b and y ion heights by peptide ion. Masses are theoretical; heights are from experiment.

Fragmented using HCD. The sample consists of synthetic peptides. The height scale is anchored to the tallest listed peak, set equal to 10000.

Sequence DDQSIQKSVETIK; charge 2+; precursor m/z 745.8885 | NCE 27
-----
147.113, 6001 y(1);
260.197, 3999 y(2);
359.120, 2000 b(3);
361.245, 3000 y(3);
446.152, 3999 b(4);
490.287, 3000 y(4);
559.236, 2000 b(5);
566.832, 3000 y(10)²⁺;
630.862, 10000 y(11)²⁺;
676.388, 3999 y(6);
688.375, 3999 y(12)²⁺;
804.483, 5000 y(7);
932.541, 7002 y(8);
1045.625, 3999 y(9);
1130.532, 2000 b(10);
1132.657, 3999 y(10);
1231.580, 2000 b(11)
-----

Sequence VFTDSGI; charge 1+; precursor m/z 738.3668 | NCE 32
-----
132.102, 1899 y(1);
189.123, 2400 y(2);
247.144, 10000 b(2);
276.155, 3999 y(3);
348.192, 1700 b(3);
391.182, 700 y(4);
463.219, 1400 b(4);
492.230, 1700 y(5);
550.251, 800 b(5);
607.272, 600 b(6);
639.298, 700 y(6)
-----

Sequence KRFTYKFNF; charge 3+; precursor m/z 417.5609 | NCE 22
-----
166.086, 10000 y(1);
216.640, 101 b(3)²⁺;
267.163, 303 b(4)²⁺;
280.129, 505 y(2);
348.695, 404 b(5)²⁺;
359.682, 202 y(5)²⁺;
412.742, 808 b(6)²⁺;
427.198, 202 y(3);
486.277, 2122 b(7)²⁺;
533.319, 202 b(4);
543.298, 9497 b(8)²⁺;
555.293, 1111 y(4);
561.790, 1919 y(8)²⁺;
696.383, 505 b(5);
718.356, 1111 y(5);
819.404, 202 y(6);
824.478, 202 b(6)
-----

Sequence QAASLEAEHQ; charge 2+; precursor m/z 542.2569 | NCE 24
-----
147.076, 1200 y(1);
200.103, 3899 b(2);
271.140, 2100 b(3);
284.135, 2600 y(2);
358.172, 500 b(4);
363.674, 800 y(6)²⁺;
407.190, 1600 y(7)²⁺;
413.178, 1400 y(3);
442.709, 1300 y(8)²⁺;
469.222, 900 b(9)²⁺;
471.256, 300 b(5);
478.228, 200 y(9)²⁺;
484.215, 6201 y(4);
600.299, 200 b(6);
613.258, 10000 y(5);
726.342, 4500 y(6);
813.374, 4199 y(7);
884.411, 5498 y(8);
937.437, 200 b(9);
955.448, 900 y(9)
-----

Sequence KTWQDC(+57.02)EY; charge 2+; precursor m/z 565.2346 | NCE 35
-----
182.081, 10000 y(1);
230.150, 1200 b(2);
272.648, 200 b(4)²⁺;
311.124, 300 y(2);
330.161, 500 b(5)²⁺;
416.229, 700 b(3);
471.154, 200 y(3);
544.288, 700 b(4);
659.315, 1600 b(5);
819.345, 800 b(6);
948.388, 1000 b(7)
-----

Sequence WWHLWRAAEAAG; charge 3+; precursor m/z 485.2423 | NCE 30
-----
147.076, 3401 y(2);
373.166, 1100 b(2);
483.248, 900 b(6)²⁺;
510.225, 3101 b(3);
518.767, 1100 b(7)²⁺;
554.285, 2200 b(8)²⁺;
618.807, 10000 b(9)²⁺;
623.309, 800 b(4);
645.331, 400 y(7);
654.325, 7402 b(10)²⁺;
689.844, 500 b(11)²⁺;
1236.606, 700 b(9)
-----

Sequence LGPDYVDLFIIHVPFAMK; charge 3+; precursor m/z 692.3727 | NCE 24
-----
147.113, 476 y(1);
171.113, 1190 b(2);
383.193, 714 b(4);
415.223, 714 y(7)²⁺;
471.765, 476 y(8)²⁺;
528.307, 476 y(9)²⁺;
546.256, 476 b(5);
593.312, 1667 y(5);
601.841, 476 y(10)²⁺;
658.383, 953 y(11)²⁺;
692.380, 10000 y(6);
715.897, 2144 y(12)²⁺;
760.351, 238 b(7);
765.431, 3573 y(13)²⁺;
829.439, 1429 y(7);
846.963, 2858 y(14)²⁺;
904.476, 2619 y(15)²⁺;
942.523, 953 y(8);
953.003, 2858 y(16)²⁺;
981.513, 5000 y(17)²⁺;
1020.504, 476 b(9);
1055.607, 476 y(9);
1133.588, 238 b(10)
-----

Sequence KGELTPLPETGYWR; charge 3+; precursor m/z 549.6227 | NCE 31
-----
175.119, 900 y(1);
265.153, 400 b(5)²⁺;
313.679, 1100 b(6)²⁺;
315.166, 300 b(3);
341.669, 300 y(5)²⁺;
361.198, 700 y(2);
370.221, 100 b(7)²⁺;
418.747, 200 b(8)²⁺;
428.250, 800 b(4);
454.717, 10000 y(7)²⁺;
524.262, 1200 y(3);
529.298, 10000 b(5);
581.283, 3999 y(4);
626.351, 1600 b(6);
682.331, 7900 y(5);
739.435, 7998 b(7);
811.373, 3401 y(6);
908.426, 9702 y(7);
965.530, 600 b(9);
1021.510, 100 y(8)
-----

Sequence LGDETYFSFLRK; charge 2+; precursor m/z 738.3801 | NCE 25
-----
595.814, 5000 y(9)²⁺;
650.398, 7500 y(5);
653.327, 5000 y(10)²⁺;
681.838, 7500 y(11)²⁺;
797.467, 10000 y(6);
960.530, 7500 y(7);
1061.578, 7500 y(8)
-----